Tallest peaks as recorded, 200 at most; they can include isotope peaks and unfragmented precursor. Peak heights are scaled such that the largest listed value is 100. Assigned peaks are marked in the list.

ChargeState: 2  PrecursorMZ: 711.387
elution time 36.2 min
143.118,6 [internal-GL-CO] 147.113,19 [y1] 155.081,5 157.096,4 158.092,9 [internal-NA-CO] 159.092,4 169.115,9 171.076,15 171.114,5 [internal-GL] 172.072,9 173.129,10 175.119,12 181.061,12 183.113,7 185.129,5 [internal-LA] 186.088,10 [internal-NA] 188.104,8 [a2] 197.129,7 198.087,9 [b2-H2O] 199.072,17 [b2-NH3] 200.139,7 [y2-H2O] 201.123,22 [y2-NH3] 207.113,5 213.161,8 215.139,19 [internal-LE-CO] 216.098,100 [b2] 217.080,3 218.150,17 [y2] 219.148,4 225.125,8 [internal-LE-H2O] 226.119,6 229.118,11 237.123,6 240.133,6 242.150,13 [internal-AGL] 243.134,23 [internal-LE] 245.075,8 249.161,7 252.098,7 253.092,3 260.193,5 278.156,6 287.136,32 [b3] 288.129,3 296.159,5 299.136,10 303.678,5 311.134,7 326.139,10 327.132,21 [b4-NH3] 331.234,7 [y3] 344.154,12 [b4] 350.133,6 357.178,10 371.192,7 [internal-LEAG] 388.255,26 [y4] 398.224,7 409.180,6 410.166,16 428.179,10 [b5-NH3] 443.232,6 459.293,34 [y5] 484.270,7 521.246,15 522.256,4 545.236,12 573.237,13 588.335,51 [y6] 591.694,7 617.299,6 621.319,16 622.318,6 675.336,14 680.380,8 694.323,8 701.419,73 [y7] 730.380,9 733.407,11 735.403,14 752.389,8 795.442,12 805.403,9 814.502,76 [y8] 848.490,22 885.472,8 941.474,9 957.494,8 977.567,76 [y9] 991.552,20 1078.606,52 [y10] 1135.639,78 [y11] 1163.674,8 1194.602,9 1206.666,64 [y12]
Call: TNAGTYLLEAGLAK (confidence 99%)
Modifications: none
Matched intensity: 63%
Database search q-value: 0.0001
Precursor neutral mass: 1420.759 Da
Order not shown by the fragments: T1-N2

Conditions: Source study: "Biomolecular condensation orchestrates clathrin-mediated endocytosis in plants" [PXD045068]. The sample under study is from Arabidopsis thaliana. Conditions of this sample: strain: PSB-D; material: cell suspension culture. The peptides result from digestion with trypsin. These spectra were measured on Q Exactive.